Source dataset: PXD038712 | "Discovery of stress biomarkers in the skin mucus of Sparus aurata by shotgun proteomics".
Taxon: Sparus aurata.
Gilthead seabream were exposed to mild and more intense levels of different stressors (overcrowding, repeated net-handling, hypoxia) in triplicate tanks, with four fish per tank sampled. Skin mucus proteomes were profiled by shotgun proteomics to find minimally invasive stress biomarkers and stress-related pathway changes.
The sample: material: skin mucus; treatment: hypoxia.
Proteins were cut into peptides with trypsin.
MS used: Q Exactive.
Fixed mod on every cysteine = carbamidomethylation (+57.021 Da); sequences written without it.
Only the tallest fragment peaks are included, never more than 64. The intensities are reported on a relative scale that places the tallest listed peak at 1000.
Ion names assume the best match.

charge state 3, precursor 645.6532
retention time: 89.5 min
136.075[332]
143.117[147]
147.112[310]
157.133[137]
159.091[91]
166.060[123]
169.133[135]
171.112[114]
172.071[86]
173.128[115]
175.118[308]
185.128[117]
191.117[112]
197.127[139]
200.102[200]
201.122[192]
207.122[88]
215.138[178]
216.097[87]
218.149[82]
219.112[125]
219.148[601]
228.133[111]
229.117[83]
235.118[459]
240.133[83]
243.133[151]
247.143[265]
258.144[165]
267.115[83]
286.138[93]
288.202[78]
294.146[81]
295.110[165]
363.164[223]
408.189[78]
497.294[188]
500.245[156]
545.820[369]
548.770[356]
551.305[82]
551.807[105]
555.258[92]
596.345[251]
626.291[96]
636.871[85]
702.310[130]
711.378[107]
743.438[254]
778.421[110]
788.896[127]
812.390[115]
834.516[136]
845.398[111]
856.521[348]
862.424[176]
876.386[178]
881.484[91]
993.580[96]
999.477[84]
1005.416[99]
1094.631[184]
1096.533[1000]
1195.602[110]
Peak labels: y1 +R (175.118); y7 (862.424); y8 +H (999.477); y8²⁺ (500.245); y9 +P (1096.533); y9²⁺ (548.770); y10 +V (1195.602); b2 +VF (247.143); y7-NH3 (845.398); a2 (219.148); int AQY (363.164); imm. Y (136.075)
Sequence: VFAQYMVPHNLETTER
Probability correct: 90%
Modified residues: none
Elemental formula: C86H131N23O26S
Precursor mass error: +1.1 ppm
Explained intensity: 33%
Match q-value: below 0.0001
Order not shown by the fragments: V1-F2, A3-M6, N10-E15